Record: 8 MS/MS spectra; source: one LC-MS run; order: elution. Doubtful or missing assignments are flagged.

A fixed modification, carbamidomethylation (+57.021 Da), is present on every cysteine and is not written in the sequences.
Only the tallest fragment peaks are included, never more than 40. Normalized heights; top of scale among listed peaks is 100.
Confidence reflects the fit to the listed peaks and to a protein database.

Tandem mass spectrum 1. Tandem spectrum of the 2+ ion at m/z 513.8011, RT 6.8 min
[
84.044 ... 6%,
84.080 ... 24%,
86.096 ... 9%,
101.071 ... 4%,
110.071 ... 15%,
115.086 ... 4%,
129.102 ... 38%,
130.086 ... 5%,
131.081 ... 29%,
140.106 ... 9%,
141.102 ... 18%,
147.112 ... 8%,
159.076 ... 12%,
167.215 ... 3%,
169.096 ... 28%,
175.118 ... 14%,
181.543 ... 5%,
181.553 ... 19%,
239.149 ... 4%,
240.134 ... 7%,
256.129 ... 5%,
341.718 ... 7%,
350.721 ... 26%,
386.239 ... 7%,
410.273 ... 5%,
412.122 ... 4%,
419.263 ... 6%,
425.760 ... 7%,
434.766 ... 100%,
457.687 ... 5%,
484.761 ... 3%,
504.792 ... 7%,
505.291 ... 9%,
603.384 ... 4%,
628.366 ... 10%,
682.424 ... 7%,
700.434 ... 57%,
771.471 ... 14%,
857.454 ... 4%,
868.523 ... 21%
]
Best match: SAPAPK[Propionyl]KGSK (0.85); none of these (0.15)
PTMs: propionylation on K6; Calculated monoisotopic mass: 1025.5869 Da
Matched peaks: Imm-K-NH3 (84.080), y1-H2O (129.102), y1-NH3 (130.086), a2 (131.081), AP-CO internal (141.102), y1 (147.112), b2 (159.076), AP internal (169.096), APA internal (240.134), b3 (256.129), y6-H2O^2+ (341.718), y6^2+ (350.721), y7^2+ (386.239), PK[Propionyl]K internal (410.273), y4 (419.263), y8-H2O^2+ (425.760), y8^2+ (434.766), p-H2O^2+ (504.792), p-NH3^2+ (505.291), y5 (603.384), y6-H2O (682.424), y6 (700.434), y7 (771.471), y8 (868.523)

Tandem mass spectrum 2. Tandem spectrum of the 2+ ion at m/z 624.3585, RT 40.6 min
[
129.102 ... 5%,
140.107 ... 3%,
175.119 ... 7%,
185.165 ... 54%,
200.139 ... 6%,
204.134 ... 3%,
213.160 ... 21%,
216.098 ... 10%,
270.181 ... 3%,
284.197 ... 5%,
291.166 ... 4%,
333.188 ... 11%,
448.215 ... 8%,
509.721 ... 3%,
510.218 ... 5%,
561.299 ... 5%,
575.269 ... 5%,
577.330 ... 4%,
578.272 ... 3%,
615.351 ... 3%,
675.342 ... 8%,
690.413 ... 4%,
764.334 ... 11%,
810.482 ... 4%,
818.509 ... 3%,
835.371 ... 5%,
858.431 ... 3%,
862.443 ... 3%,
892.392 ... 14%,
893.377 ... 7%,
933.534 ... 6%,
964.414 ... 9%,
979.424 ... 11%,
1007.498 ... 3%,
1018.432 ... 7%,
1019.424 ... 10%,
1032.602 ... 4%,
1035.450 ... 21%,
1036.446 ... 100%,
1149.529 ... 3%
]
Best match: RPSSVK[Propionyl]VFSGK (0.35); none of these (0.65)
Matched peaks: y1-H2O (129.102), y2 (204.134), y3 (291.166), p-H2O^2+ (615.351), b7 (810.482)

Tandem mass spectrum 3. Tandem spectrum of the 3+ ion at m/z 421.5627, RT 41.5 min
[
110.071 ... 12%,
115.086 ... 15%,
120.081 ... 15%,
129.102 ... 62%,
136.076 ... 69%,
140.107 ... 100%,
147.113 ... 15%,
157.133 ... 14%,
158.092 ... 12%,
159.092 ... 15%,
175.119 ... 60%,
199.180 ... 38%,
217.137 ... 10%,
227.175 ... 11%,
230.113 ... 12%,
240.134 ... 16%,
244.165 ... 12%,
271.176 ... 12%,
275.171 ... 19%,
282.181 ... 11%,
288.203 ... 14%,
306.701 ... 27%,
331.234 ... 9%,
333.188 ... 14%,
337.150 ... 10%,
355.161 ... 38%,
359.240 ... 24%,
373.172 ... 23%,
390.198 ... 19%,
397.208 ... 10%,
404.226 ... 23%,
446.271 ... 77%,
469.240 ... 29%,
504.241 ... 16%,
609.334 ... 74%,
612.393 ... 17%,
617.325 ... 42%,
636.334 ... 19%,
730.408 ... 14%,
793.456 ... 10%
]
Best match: EKDPK[Propionyl]YSALR (0.90)
PTMs: propionylation on K5; Calculated monoisotopic mass: 1261.6667 Da; Taxon: Homo sapiens
Matched peaks: Imm-Y (136.076), y1-NH3 (158.092), y1 (175.119), b2-H2O (240.134), y2-NH3 (271.176), PK[Propionyl] internal (282.181), y2 (288.203), b3-H2O (355.161), y3 (359.240), b3 (373.172), DPK[Propionyl] internal (397.208), y4 (446.271), y5 (609.334), b5-H2O (636.334), y6 (793.456)

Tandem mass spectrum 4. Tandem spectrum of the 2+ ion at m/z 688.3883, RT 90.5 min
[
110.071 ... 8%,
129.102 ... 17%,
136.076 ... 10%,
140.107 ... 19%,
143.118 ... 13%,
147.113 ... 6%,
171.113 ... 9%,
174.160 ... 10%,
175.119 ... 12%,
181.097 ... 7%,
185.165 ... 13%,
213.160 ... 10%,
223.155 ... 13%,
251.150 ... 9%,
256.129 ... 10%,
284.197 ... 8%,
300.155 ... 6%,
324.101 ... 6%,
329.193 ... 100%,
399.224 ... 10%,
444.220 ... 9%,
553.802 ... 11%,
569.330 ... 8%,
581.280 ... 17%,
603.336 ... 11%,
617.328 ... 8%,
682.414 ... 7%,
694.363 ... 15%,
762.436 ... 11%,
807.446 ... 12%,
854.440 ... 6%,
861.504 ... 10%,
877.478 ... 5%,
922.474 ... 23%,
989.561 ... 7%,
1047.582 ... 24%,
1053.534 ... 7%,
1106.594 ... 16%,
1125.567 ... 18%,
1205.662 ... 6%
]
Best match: GIVK[Propionyl]DIIHDPGR (0.90)
PTMs: propionylation on K4; Calculated monoisotopic mass: 1374.7619 Da; Taxon: Homo sapiens
Matched peaks: Imm-H (110.071), a2 (143.118), b2 (171.113), y1 (175.119), IV-CO internal (185.165), IV internal (213.160), IH-CO internal (223.155), IH internal (251.150), VK[Propionyl] internal (284.197), K[Propionyl]D internal (300.155), y3 (329.193), VK[Propionyl]D internal (399.224), y4 (444.220), y9^2+ (553.802), b5 (569.330), y5 (581.280), y10^2+ (603.336), b6 (682.414), y6 (694.363), y7 (807.446), y8 (922.474), b9 (1047.582), y9 (1106.594), y10 (1205.662)

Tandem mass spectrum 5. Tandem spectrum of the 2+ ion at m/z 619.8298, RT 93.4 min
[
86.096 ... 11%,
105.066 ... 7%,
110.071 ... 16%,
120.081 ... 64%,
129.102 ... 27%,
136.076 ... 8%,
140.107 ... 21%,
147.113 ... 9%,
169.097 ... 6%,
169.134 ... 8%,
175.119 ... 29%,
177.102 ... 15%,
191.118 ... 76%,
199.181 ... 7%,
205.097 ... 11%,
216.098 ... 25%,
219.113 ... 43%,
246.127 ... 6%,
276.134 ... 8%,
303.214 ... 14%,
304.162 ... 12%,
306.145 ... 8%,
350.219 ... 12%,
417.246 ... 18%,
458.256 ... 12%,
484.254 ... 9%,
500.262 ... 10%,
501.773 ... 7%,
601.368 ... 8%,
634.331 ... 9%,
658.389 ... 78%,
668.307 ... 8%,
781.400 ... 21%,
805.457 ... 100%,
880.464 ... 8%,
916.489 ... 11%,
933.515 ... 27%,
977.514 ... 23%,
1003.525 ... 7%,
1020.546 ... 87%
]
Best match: AFSQFGK[Propionyl]LER (0.90)
PTMs: propionylation on K7; Calculated monoisotopic mass: 1237.6455 Da; Taxon: Homo sapiens
Matched peaks: Imm-L/I (86.096), Imm-F (120.081), y1 (175.119), FG-CO internal (177.102), a2 (191.118), FG internal (205.097), SQ internal (216.098), b2 (219.113), QF internal (276.134), y2 (304.162), b3 (306.145), y3 (417.246), y7-H2O^2+ (458.256), y8-H2O^2+ (501.773), y4 (601.368), y5 (658.389), y6 (805.457), y7-NH3 (916.489), y7 (933.515), y8-NH3 (1003.525), y8 (1020.546)

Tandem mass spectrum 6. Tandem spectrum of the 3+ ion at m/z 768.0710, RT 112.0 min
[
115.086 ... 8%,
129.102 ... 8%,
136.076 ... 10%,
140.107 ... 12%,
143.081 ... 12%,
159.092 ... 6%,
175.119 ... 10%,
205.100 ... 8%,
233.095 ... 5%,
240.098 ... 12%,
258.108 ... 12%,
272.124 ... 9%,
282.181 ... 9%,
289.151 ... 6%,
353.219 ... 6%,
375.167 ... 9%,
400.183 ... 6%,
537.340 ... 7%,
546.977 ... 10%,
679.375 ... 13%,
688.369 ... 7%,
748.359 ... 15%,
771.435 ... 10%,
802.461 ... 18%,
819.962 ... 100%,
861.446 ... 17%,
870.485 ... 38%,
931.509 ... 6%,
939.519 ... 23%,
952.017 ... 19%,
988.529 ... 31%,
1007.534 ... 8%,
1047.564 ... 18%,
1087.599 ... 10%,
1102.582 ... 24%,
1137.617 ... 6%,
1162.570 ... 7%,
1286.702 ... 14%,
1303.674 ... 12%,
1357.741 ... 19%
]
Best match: AAEQYTPK[Propionyl]AK[Propionyl]YHGNVMLLR (0.90)
PTMs: propionylation on K8 and propionylation on K10; Calculated monoisotopic mass: 2301.1940 Da; Taxon: Homo sapiens
Matched peaks: a2 (115.086), Imm-Y (136.076), b2 (143.081), y1 (175.119), EQ-H2O internal (240.098), EQ internal (258.108), b3 (272.124), PK[Propionyl] internal (282.181), PK[Propionyl]A internal (353.219), b4 (400.183), PK[Propionyl]AK[Propionyl] internal (537.340), y11^2+ (679.375), y12^2+ (771.435), y7 (802.461), y13^2+ (819.962), y14^2+ (870.485), y8 (939.519), y15^2+ (952.017), y16-NH3^2+ (1007.534), y9 (1102.582), y10 (1286.702), y11 (1357.741)

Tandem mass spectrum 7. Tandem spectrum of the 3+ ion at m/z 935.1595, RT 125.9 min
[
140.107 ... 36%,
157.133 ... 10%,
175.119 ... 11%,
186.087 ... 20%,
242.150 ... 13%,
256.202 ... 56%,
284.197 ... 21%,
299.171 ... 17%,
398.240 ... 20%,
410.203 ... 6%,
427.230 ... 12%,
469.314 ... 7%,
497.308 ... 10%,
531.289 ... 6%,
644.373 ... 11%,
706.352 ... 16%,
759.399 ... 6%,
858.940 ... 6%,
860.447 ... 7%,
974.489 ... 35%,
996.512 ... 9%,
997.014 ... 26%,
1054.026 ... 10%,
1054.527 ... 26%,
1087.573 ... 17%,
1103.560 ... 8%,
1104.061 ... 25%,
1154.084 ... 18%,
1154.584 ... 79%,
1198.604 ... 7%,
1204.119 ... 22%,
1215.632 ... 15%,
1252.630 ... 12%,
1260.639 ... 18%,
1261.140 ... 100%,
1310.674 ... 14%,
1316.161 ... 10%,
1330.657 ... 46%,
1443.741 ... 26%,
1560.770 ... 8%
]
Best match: K[Propionyl]VNVTVDYIRPASPATETVPAFSER (0.40); none of these (0.60)
Matched peaks: a1 (157.133), y1 (175.119), a2 (256.202), b2 (284.197), b3 (398.240), a4 (469.314), b4 (497.308), y6 (706.352), y18^2+ (996.512), y19^2+ (1054.026), y20^2+ (1103.560), y21^2+ (1154.084), y23^2+ (1260.639)

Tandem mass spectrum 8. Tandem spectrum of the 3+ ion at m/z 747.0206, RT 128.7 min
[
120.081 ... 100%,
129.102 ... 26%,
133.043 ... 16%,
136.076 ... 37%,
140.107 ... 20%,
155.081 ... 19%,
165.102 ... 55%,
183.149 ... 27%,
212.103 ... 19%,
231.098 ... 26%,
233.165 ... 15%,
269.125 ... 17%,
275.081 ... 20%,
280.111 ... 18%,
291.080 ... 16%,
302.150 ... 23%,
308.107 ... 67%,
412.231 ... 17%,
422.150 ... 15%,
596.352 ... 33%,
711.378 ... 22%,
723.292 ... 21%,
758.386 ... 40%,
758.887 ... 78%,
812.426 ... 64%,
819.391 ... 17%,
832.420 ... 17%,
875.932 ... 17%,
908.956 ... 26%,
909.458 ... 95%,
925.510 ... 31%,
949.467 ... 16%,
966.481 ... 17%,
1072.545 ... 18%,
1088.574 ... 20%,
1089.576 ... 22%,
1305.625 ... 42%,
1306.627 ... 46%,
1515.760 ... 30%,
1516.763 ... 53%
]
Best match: FCNPGFPIGCYITDK[Propionyl]GHAK picked at isotope +1 (0.90)
PTMs: propionylation on K15; Calculated monoisotopic mass: 2237.0398 Da; Taxon: Homo sapiens
Matched peaks: Imm-F (120.081), y1-H2O (129.102), Imm-C(cam) (133.043), Imm-Y (136.076), PG internal (155.081), NP internal (212.103), NPG internal (269.125), CN internal (275.081), a2 (280.111), PGF internal (302.150), b2 (308.107), y4 (412.231), b3 (422.150), y5 (596.352), y6 (711.378), b6 (723.292), y13^2+ (758.386), y13^2+ 13C (758.887), y7 (812.426), y16^2+ (908.956), y16^2+ 13C (909.458), y8 (925.510), y9 (1088.574), y9 13C (1089.576), y11 (1305.625), y11 13C (1306.627), y13 (1515.760), y13 13C (1516.763)

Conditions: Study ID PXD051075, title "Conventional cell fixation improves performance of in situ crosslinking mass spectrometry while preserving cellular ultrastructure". The study's record names Escherichia coli and Homo sapiens. The sample: strain: A549; material: cells; treatment: 4% formaldehyde fixation; dose: 1 mM labeling reagent; time: 30 min labeling; medium: Ham's F-12K with 10% FBS. Digestion enzyme: trypsin. The fragmentation method was HCD, and the measurements were made on Orbitrap Eclipse.